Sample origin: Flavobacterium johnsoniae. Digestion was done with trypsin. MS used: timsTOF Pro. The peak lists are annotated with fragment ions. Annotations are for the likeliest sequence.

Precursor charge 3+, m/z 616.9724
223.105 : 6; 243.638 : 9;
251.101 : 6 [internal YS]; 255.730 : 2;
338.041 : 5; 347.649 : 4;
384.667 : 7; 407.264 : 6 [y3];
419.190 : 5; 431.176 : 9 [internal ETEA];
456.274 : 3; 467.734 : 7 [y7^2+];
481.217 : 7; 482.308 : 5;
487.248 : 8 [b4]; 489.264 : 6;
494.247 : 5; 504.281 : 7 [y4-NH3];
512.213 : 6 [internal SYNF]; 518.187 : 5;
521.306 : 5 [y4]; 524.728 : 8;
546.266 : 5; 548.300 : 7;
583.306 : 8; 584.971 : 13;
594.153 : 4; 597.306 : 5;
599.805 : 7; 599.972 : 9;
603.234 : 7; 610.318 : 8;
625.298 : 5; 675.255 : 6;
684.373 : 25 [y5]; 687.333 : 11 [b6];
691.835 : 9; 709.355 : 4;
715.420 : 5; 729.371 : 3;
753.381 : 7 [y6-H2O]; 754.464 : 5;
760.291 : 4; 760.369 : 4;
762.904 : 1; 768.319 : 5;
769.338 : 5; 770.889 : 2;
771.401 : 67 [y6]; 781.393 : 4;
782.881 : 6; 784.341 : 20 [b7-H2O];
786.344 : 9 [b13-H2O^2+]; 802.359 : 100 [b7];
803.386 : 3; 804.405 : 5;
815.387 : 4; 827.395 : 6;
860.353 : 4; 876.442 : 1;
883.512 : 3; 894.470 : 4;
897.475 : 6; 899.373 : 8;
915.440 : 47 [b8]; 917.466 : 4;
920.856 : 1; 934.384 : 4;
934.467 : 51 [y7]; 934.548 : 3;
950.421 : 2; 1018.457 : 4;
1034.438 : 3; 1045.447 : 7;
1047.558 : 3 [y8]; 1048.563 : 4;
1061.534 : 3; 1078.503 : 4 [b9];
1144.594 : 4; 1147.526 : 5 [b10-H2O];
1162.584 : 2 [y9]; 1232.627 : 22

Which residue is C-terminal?
It is lysine (K).

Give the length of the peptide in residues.
Residue count: 15.

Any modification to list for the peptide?
Nope.

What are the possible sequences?
KQETEADLYSYNFLK
Probability: 0.99

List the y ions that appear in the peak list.
y3, y4, y5, y6, y7, y8 and y9.

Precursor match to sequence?
Theoretical m/z = 616.9720, thus error = +0.7 ppm.

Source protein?
Putative metalloprotease (SAMN05444388_103210, A0A1M5KTU8), residues 189 to 203.

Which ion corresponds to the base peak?
Ion b7 is the peak at m/z 802.359: the first 7 residues (KQETEAD), charge 1+.